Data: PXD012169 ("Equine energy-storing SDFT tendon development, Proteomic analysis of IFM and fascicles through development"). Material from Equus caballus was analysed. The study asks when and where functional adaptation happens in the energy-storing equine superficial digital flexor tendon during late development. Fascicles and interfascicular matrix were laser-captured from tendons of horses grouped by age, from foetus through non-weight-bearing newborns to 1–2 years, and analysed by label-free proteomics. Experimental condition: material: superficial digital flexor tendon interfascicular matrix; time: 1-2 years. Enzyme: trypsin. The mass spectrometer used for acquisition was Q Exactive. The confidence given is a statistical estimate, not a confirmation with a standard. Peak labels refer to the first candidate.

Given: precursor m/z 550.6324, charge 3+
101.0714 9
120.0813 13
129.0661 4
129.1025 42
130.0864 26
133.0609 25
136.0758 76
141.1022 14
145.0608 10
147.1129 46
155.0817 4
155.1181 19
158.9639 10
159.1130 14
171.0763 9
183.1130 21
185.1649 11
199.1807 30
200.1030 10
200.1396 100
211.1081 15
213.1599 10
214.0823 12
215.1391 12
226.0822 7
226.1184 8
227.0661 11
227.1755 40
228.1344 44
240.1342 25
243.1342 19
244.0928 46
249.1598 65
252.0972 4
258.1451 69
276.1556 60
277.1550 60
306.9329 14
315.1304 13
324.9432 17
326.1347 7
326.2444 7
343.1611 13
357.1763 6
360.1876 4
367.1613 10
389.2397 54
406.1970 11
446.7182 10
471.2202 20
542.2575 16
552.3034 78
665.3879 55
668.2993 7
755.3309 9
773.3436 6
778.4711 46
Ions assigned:
* 147.1129 = y1 +K
* 276.1556 = y2 +E
* 389.2397 = y3 +L
* 552.3034 = y4 +Y
* 665.3879 = y5 +L
* 778.4711 = y6 +L
* 228.1344 = b2 +NL
* 343.1611 = b3 +D
* 471.2202 = b4 +Q
* 542.2575 = b5 +A
* 773.3436 = b8 +SGS
* 129.1025 = y1-H2O
* 130.0864 = y1-NH3
* 258.1451 = y2-H2O
* 211.1081 = b2-NH3
* 326.1347 = b3-NH3
* 668.2993 = b7-H2O
* 755.3309 = b8-H2O
* 200.1396 = a2
* 145.0608 = int SG
* 185.1649 = int VL-CO
* 199.1807 = int LL-CO
* 200.1030 = int QA
* 213.1599 = int VL
* 215.1391 = int LE-CO
* 227.1755 = int LL
* 243.1342 = int LE
* 244.0928 = int DQ
* 249.1598 = int LY-CO
* 277.1550 = int LY
* 315.1304 = int DQA
* 326.2444 = int VLL
* 357.1763 = int LDQ
* 406.1970 = int YLE
* 101.0714 = Imm-Q
* 136.0758 = Imm-Y
Sequence: NLDQASGSVLLYLEK
P(correct): 0.99
Modified residues: none
Calculated monoisotopic mass: 1648.8672 Da
Mass error: +4.9 ppm
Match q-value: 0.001
Precursor neutral mass: 1648.875 Da
Order not fixed by the main ion series: N1-L2, S6-S8